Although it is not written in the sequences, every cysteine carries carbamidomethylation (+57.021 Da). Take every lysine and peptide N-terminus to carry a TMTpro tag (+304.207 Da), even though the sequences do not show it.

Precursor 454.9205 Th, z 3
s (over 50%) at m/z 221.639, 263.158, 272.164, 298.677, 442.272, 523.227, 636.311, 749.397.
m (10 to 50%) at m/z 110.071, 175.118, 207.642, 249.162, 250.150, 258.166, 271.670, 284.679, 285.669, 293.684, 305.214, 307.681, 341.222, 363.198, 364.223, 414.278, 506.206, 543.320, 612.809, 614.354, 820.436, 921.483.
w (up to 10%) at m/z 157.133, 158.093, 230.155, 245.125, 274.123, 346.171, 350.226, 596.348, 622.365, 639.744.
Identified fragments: y(1)+ (175.118), y(3)+ (363.198), y(4)+ (523.227), y(5)+ (636.311), y(6)+ (749.397), y(7)+ (820.436), y(8)+ (921.483), b(1)+ (442.272), b(1)++ (221.639), b(2)+ (543.320), b(2)++ (272.164), b(3)+ (614.354), b(3)++ (307.681), b(4)++ (364.223), y(1)-NH3+ (158.093), y(2)-NH3+ (245.125), y(3)-NH3+ (346.171), y(4)-NH3+ (506.206), b(2)-H2O++ (263.158), b(3)-H2O+ (596.348), b(3)-H2O++ (298.677), a(1)+ (414.278), internal IC (274.123), Imm-H (110.071), cleaved tag (305.214)
Candidates: {"HTAIICTSR": "near certain, 99%"}
PTMs: only the fixed ones
Formula: C51[13C]7H100N16[15N]2O17S
Precursor mass error: -1.0 ppm
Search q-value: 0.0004
Organism: Homo sapiens
Neutral mass: 1361.740 Da

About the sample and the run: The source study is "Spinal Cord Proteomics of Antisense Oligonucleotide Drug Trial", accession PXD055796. The sample analysed here came from Homo sapiens. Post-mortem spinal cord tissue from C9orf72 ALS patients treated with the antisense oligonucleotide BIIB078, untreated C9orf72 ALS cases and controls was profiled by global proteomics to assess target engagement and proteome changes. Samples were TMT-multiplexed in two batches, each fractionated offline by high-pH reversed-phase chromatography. Experimental condition: run type: fraction series; material: spinal cord tissue; extract: high-pH reversed-phase peptide fraction; fraction: 86. Proteolysis: trypsin. Run on Orbitrap Astral, fragmented with HCD.